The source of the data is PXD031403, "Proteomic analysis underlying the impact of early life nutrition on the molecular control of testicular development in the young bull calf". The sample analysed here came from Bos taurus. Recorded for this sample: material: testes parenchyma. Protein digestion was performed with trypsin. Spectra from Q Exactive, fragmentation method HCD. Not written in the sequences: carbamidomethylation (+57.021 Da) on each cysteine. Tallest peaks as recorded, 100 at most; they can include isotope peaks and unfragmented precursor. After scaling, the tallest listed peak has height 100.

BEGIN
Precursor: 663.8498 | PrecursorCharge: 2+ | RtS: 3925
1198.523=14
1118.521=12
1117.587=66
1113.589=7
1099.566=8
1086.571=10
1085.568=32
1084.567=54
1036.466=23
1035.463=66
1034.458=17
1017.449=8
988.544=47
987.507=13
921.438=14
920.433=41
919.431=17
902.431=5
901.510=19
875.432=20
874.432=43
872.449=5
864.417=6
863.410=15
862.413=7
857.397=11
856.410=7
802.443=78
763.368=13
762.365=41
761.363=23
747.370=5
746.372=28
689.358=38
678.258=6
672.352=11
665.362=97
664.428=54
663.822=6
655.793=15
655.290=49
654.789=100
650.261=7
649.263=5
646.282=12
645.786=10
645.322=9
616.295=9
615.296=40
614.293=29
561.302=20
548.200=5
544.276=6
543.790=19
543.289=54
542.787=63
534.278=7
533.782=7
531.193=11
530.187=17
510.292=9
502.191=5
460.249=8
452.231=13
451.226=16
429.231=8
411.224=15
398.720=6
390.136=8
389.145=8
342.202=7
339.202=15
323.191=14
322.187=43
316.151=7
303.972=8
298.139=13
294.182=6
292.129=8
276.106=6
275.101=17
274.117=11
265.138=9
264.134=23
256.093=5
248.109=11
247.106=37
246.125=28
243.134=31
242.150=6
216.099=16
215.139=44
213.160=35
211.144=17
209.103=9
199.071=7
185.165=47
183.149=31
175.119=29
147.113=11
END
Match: IEPLQTTYSFK
Probability: 0.99
Alternative assignments: -
Modified residues: none
Formula: C62H95N13O19
Calculated mass: 1325.6867 Da
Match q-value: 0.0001
From protein: Complement C1s subcomponent (MASP1, Q08DW4)
Residues: 312-322
Protein's organism: Bos taurus
Observed mass: 1325.685 Da
Matched peaks: y9++ (542.79), y9 (1084.57), y9++ isotope (543.29), a2 (215.14), y7 (874.43), y9 isotope (1085.57), b2 (243.13), y6 (746.37), y7 isotope (875.43), y9++ 2nd isotope (543.79), y8 (987.51), y1 (147.11), y7-NH3 (857.40), y9 2nd isotope (1086.57), y5 (645.32), y9-H2O++ (533.78), y4 (544.28), y2 (294.18), y6 isotope (747.37)
Looks chimeric with: QYDGTFYEFR/2 at m/z 663.29, with y1 (175.12), b2 (292.13), y2 (322.19), y4 (614.29), y5 (761.36), y6 (862.41), y7 (919.43), y8 (1034.46)